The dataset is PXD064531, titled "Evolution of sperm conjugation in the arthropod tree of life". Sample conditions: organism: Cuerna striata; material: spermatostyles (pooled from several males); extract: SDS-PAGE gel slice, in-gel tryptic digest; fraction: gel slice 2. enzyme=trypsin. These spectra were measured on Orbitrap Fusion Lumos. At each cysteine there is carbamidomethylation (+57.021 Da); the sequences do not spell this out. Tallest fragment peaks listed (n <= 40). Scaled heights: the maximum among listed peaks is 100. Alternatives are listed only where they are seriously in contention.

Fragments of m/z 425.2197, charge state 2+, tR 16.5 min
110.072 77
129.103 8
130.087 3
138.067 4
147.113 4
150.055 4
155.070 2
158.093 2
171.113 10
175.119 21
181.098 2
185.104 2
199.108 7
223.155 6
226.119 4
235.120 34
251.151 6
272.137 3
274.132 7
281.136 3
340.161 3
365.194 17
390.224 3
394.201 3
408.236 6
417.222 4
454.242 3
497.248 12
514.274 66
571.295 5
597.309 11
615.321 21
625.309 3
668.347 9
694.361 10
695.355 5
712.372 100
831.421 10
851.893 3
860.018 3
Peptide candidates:
1) HPTPQNR [0.99]
Calculated monoisotopic mass: 848.4253 Da | Precursor mass error: -0.5 ppm | Matched intensity: 77% | Bond coverage: 5 of 6 | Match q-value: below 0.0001 | Precursor neutral mass: 848.425 Da | Order taken from the database: Q5-N6
Fragment assignments: y6 712.372; Imm-H 110.072; y4 514.274; b2 235.120; y1 175.119; y5 615.321; y4-NH3 497.248; y5-H2O 597.309; PT-CO internal 171.113; y6-H2O 694.361; PT internal 199.108; y6-NH3 695.355; PQ internal 226.119; y3 417.222; PQN internal 340.161; y2-NH3 272.137; y1-NH3 158.093; PT-H2O internal 181.098